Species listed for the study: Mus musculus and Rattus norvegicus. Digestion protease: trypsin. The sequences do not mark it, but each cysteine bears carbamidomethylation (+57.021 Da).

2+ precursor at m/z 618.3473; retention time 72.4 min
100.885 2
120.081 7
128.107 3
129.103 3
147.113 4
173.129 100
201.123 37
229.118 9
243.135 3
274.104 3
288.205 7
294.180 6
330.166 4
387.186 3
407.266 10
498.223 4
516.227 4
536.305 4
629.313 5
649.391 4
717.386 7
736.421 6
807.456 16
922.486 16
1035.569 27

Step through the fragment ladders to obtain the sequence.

The precursor's neutral mass is 1234.680 Da, given m/z 618.3473 and charge 2+.

The y series is read from the C-terminus and starts from water plus a proton (19.018):
y1 147.113: +128.095 = K
y2 294.180: +147.067 = F
y3 407.266: +113.086 = L/I
y4 536.305: +129.039 = E
y5 649.391: +113.086 = L/I
y6 736.421: +87.030 = S
y7 807.456: +71.035 = A
y8 922.486: +115.030 = D
y9 1035.569: +113.083 = L/I
From the end of the y ladder to the whole peptide (MH+): 200.12 = possibly L/I + S, or T + V (order not shown)

Reading, N- to C-terminus: {200.12}LDASLELFK (unresolved stretches are given as masses). L = Leu or Ile.

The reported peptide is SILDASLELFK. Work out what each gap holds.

Gap 200.12 -> SI (200.116)
Calculated mass 1234.681 Da; observed 1234.680 Da.

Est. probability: 99%
Identified fragments:
147.113: y1 +K
294.180: y2 +F
407.266: y3 +L
536.305: y4 +E
649.391: y5 +L
736.421: y6 +S
807.456: y7 +A
922.486: y8 +D
1035.569: y9 +L
201.123: b2 +SI
129.103: y1-H2O
173.129: a2
229.118: internal-LD
243.135: internal-LE
274.104: internal-DAS
330.166: internal-SLE
387.186: internal-LDAS
120.081: imm. F